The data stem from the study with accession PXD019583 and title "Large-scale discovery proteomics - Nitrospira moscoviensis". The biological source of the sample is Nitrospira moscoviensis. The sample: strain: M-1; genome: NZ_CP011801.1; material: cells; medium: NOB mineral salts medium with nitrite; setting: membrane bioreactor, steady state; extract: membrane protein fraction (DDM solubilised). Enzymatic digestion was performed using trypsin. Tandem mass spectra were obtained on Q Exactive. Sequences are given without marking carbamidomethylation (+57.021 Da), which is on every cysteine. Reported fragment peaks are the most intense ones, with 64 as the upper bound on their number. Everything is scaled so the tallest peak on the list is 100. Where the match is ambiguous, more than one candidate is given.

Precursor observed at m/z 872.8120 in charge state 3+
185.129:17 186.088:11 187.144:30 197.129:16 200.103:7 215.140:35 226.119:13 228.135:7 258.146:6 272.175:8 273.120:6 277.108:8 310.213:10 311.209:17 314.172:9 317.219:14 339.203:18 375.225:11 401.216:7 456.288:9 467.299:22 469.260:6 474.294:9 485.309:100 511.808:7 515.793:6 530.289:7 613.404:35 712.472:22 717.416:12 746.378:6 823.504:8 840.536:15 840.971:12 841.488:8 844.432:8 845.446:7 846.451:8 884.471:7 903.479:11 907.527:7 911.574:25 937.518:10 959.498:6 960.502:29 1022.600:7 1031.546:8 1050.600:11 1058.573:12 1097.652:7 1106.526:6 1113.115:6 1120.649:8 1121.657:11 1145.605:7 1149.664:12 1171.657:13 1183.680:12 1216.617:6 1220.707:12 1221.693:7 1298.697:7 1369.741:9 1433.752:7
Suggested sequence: LTINM[+15.9949]VDRVLFDSGQAQVKPAGLK [0.99]
Theoretical neutral mass: 2615.4105 Da | Precursor mass error: +1.4 ppm | Bonds covered: 13 of 23 | Protein match: OmpA-like domain-containing protein (NITMOv2_2507, A0A0K2GD97) | Location: 382-405 | Precursor neutral mass: 2615.414 Da
Assigned peaks: 186.09 [int. GQ]; 187.14 [a2]; 197.13 [b2-H2O]; 200.10 [int. QA]; 215.14 [b2]; 226.12 [int. PAG]; 228.14 [int. IN]; 273.12 [int. SGQ]; 310.21 [b3-H2O]; 317.22 [y3]; 339.20 [int. PAGL]; 456.29 [y9(2+)]; 485.31 [y5]; 511.81 [y10-NH3(2+)]; 613.40 [y6]; 712.47 [y7]; 823.50 [y8-NH3]; 840.54 [y8]; 844.43 [b15-H2O(2+)]; 907.53 [y17(2+)]; 911.57 [y9]; 959.50 [b8]; 1022.60 [y10-NH3]; 1058.57 [b9]; 1171.66 [b10]; 1183.68 [y12]; 1298.70 [y13]; 1433.75 [b12]